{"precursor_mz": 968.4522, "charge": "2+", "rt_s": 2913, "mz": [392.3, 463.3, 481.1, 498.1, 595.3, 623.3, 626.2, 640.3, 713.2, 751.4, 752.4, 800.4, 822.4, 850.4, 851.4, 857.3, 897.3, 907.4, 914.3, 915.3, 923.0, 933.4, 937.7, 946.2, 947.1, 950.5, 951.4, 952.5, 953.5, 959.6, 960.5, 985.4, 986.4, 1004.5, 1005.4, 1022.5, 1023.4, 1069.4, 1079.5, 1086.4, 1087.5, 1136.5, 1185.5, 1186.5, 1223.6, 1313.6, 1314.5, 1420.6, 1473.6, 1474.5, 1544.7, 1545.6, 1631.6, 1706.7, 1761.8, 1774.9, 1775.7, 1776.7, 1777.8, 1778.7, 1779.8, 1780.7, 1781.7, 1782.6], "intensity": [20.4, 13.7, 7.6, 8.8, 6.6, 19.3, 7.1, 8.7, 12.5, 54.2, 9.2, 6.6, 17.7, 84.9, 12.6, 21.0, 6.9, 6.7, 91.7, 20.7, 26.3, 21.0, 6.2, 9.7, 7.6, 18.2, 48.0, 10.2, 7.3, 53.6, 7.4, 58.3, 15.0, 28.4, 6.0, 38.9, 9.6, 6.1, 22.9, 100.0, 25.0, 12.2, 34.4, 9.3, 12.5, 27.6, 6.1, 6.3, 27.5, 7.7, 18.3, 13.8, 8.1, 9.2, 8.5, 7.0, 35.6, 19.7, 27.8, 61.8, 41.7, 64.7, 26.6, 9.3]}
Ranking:
#1 [+304.2071]-SAC[+57.0215]QVTAGGSSQC[+57.0215]YR | 0.99
Mods: a TMTpro tag on the N-terminus, carbamidomethylation on C3 and carbamidomethylation on C13; Calculated mass: 1934.8899 Da; Error: -0.0 ppm; Cleavages seen: 13 of 14; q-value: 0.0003; Organism: Homo sapiens; Measured neutral mass: 1934.890 Da; Order taken from the database: C13-Y14
Identified fragments: 498.1 -> y3, 626.2 -> y4, 713.2 -> y5, 800.4 -> y6, 857.3 -> y7, 914.3 -> y8, 985.4 -> y9, 1086.4 -> y10, 1185.5 -> y11, 1313.6 -> y12, 1473.6 -> y13, 1544.7 -> y14, 392.3 -> b1, 463.3 -> b2, 623.3 -> b3, 751.4 -> b4, 850.4 -> b5, 951.4 -> b6, 1022.5 -> b7, 1079.5 -> b8, 1136.5 -> b9, 1223.6 -> b10, 1761.8 -> b14, 481.1 -> y3-NH3, 897.3 -> y8-NH3, 1069.4 -> y10-NH3, 933.4 -> b6-H2O, 1004.5 -> b7-H2O, 1420.6 -> b12-H2O, 595.3 -> a3, 822.4 -> a5, 959.6 -> parent-H2O^2, 752.4 -> b4+i, 851.4 -> b5+i, 915.3 -> y8+i, 952.5 -> b6+i, 986.4 -> y9+i, 1005.4 -> b7-H2O+i, 1023.4 -> b7+i, 1087.5 -> y10+i, 1186.5 -> y11+i, 1314.5 -> y12+i, 1474.5 -> y13+i, 1545.6 -> y14+i

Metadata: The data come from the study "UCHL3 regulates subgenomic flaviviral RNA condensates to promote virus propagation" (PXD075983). Source species: Homo sapiens. Enzyme used for proteolysis: trypsin. Spectra from Q Exactive HF, fragmentation method CID. Fragment tolerance: 0.5 m/z.